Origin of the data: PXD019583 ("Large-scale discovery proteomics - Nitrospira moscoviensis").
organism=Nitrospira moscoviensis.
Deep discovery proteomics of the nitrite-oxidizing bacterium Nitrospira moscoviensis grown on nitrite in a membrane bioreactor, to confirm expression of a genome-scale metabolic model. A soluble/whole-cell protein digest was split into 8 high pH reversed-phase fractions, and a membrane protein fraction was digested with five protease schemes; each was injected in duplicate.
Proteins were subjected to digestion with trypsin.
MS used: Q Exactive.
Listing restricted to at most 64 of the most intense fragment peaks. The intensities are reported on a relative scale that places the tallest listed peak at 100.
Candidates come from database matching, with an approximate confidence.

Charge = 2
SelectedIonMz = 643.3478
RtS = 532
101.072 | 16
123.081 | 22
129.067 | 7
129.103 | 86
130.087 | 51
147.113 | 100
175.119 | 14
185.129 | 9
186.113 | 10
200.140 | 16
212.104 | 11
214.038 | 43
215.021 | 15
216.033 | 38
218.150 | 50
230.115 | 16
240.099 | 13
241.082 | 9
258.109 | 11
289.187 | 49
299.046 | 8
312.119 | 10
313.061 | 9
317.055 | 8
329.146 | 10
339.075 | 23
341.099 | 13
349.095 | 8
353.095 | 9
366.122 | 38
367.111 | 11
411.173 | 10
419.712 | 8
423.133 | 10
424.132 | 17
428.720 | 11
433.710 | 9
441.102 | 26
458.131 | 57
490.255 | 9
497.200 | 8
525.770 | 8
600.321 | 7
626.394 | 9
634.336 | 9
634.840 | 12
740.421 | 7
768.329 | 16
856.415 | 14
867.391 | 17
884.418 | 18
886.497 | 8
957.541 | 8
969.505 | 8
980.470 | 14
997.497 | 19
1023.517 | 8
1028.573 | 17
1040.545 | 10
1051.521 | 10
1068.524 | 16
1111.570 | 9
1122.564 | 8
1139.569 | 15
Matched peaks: 101.072 = a1, 129.103 = y1-H2O, 130.087 = y1-NH3, 147.113 = y1, 185.129 = int(IA), 200.140 = y2-H2O, 218.150 = y2, 230.115 = a2, 240.099 = b2-H2O, 241.082 = b2-NH3, 258.109 = b2, 289.187 = y3, 312.119 = b3-NH3, 329.146 = b3, 433.710 = b8-H2O(2+), 490.255 = b9-H2O(2+), 497.200 = b5-H2O, 525.770 = b10-H2O(2+), 634.336 = prec-H2O(2+), 634.840 = prec-NH3(2+), 768.329 = b7-NH3, 867.391 = b8-NH3, 884.418 = b8, 886.497 = y8, 957.541 = y9, 969.505 = a9, 980.470 = b9-NH3, 997.497 = b9, 1028.573 = y10, 1040.545 = a10, 1051.521 = b10-NH3, 1068.524 = b10, 1122.564 = b11-NH3, 1139.569 = b11
Top candidate: QEAADRNVIAAK
Match probability: 0.99
Error: +1.9 ppm
Intensity explained: 59%
Protein: OmpA-like domain-containing protein (NITMOv2_2507, A0A0K2GD97)
Position in protein: 251-262
Organism: Nitrospira moscoviensis
Measured neutral mass: 1284.681 Da